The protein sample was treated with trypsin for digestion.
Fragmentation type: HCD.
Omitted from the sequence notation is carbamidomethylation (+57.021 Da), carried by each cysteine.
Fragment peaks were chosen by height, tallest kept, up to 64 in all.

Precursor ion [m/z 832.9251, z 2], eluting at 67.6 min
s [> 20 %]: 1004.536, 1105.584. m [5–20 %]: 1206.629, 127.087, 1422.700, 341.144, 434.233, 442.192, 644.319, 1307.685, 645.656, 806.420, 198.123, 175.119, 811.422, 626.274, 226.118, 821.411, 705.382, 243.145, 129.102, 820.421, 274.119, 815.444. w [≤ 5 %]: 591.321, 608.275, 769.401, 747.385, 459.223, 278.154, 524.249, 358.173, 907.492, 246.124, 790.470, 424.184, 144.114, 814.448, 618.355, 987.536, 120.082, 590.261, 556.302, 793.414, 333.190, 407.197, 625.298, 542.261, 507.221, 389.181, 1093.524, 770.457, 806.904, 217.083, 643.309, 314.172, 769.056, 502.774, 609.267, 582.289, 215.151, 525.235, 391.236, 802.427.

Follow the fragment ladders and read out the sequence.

Precursor (2+) at m/z 832.9251: neutral mass 1663.836 Da.

Reading from the C-terminal end, the y series starts at water plus a proton (19.018):
y1 175.119: +156.101 = R
y3 333.190: +158.071 = perhaps A + S, or G + T (order unknown)
y4 434.233: +101.043 = T
y6 618.355: +184.122 = perhaps A + L/I (order unknown)
y7 705.382: +87.027 = S
y9 907.492: +202.110 = a mass that would fit T + T
y10 1004.536: +97.044 = P
y11 1105.584: +101.048 = T
y12 1206.629: +101.045 = T
y13 1307.685: +101.056 = T
y14 1422.700: +115.015 = D
From the last y ion up to MH+: 242.14 = perhaps E + L/I, or K + N (order unknown)

Here is the b series, read from the N-terminus and starting from a proton (1.007):
b2 243.145: +242.138 = perhaps E + L/I, or K + N (order unknown)
b3 358.173: +115.028 = D
b4 459.223: +101.050 = T

From these steps alone: {242.138}DTTTP{202.110}S{184.122}T{158.071}R.

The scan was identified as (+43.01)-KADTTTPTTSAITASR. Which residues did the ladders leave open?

242.138 = (+43.01)-KA (calculated 242.138)
202.110 = TT (calculated 202.095)
184.122 = AI (calculated 184.121)
158.071 = AS (calculated 158.069)
Peptide mass: 1663.838 Da (calculated).

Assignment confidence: 99%
Ions assigned:
y_10 1004.536
y_11 1105.584
y_12 1206.629
y_14 1422.700
b_3-NH3 341.144
y_4 434.233
b_4-NH3 442.192
y_13 1307.685
y_1 175.119
b_2-NH3 226.118
y_7 705.382
b_2 243.145
y_15^2 747.385
b_4 459.223
b_10^2 524.249
b_3 358.173
y_9 907.492
a_1 144.114
y_6 618.355
y_3 333.190
b_5-H2O 542.261
internal DT 217.083
b_6-H2O 643.309
y_10^2 502.774
a_2 215.151